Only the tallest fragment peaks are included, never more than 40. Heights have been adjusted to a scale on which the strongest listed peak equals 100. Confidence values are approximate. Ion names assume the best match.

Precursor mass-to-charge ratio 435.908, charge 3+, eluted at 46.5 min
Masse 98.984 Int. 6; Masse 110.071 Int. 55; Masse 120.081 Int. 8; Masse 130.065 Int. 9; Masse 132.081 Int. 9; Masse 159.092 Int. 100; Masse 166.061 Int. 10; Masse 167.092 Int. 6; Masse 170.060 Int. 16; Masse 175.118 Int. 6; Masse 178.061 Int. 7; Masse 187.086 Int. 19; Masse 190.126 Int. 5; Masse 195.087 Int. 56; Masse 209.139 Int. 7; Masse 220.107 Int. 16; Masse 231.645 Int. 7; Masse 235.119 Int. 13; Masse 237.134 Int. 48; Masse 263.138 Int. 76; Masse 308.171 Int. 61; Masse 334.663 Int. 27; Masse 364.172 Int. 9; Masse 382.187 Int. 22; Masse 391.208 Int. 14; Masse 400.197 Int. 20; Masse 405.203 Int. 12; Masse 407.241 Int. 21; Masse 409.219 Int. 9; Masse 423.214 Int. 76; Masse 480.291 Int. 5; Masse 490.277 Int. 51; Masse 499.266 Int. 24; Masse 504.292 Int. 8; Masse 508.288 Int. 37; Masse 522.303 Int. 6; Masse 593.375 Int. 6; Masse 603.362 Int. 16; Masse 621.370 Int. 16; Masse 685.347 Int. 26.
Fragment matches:
263.14 → y2 +PF
400.20 → y3 +H
499.27 → y4 +V
685.35 → y5 +W
195.09 → b2 +GH
308.17 → b3 +L
407.24 → b4 +V
508.29 → b5 +T
621.37 → b6 +L
382.19 → y3-H2O
490.28 → b5-H2O
603.36 → b6-H2O
167.09 → a2
480.29 → a5
593.38 → a6
209.14 → internal-VH-CO
235.12 → internal-HP
237.13 → internal-VH
423.21 → internal-WVH
110.07 → H immonium
120.08 → F immonium
159.09 → W immonium
Potential peptides:
* GHLVTLWVHPF | 0.99
Theoretical neutral mass: 1304.7030 Da | Backbone bonds with an ion: 8 of 10 | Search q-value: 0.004 | Neutral mass: 1304.702 Da

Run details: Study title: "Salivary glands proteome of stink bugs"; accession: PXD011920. Protease: trypsin. The instrument in this experiment was Q Exactive Plus.